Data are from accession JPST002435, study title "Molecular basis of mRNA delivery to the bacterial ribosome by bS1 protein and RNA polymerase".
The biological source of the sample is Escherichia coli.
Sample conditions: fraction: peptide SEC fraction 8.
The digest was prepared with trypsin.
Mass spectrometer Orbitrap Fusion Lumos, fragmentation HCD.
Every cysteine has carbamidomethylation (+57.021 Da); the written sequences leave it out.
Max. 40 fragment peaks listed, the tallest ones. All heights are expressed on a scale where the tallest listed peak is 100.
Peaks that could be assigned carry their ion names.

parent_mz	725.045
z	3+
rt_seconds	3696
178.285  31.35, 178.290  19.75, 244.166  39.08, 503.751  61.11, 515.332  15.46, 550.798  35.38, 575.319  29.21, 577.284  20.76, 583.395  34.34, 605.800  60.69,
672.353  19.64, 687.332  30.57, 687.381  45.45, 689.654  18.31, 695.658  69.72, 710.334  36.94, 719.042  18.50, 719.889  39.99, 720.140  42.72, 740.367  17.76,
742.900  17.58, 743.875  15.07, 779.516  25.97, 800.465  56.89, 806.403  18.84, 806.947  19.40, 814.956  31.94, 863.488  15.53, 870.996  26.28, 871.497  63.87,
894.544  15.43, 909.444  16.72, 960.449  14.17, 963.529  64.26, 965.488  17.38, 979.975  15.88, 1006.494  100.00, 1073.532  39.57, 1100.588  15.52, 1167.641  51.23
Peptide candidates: no peptide assigned
Neutral mass: 2172.113 Da